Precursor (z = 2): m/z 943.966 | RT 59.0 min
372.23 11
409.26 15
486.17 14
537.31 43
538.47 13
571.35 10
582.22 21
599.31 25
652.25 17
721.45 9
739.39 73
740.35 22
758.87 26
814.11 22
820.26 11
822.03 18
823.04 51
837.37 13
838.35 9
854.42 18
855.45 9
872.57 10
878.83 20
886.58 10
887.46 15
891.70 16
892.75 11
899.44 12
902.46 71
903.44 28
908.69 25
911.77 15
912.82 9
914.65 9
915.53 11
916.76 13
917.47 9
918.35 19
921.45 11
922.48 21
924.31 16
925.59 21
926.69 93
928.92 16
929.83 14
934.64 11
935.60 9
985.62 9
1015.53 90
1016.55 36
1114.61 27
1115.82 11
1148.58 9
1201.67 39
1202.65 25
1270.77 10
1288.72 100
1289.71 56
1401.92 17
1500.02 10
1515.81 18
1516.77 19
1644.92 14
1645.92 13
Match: NQENISSVLYSDSFRK
Confidence: secure, 99%
PTMs: none | Elemental formula: C81H127N23O29 | Calculated monoisotopic mass: 1885.9170 Da | Matched intensity: 61% | Backbone bonds with an ion: 11 of 15 | Observed mass: 1885.917 Da | Residues whose order the peaks leave open: N1-Q2, S13-K16
Fragment ions: y11 at 1288.72; y8 at 1015.53; y6 at 739.39; y7 at 902.46; y11 iso1 at 1289.71; y14 2+ at 823.04; y4 at 537.31; y10 at 1201.67; y8 iso1 at 1016.55; y7 iso1 at 903.44; y9 at 1114.61; b5 at 599.31; y10 iso1 at 1202.65; y6 iso1 at 740.35; b5-NH3 at 582.22; y13 iso1 at 1516.77; y13 at 1515.81; b8-H2O at 854.42; y5 at 652.25; y14 at 1644.92; b4 at 486.17; y4 iso1 at 538.47; y14 iso1 at 1645.92; b3 at 372.23; b8 at 872.57; a5 at 571.35; b9 at 985.62; b10 at 1148.58; y6-H2O at 721.45

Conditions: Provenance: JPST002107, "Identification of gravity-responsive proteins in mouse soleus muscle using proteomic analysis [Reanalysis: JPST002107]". In terms of species, the sample is from Mus musculus. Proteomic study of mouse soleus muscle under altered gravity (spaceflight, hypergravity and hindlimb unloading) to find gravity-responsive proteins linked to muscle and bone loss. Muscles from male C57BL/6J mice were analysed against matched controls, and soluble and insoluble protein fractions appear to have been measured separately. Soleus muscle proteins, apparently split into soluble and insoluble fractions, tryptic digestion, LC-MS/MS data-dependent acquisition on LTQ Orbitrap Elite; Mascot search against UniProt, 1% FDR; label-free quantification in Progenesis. The digesting enzyme was trypsin. Mass spectrometer LTQ Orbitrap Elite, fragmentation CID. Fragment tolerance: 0.5 m/z.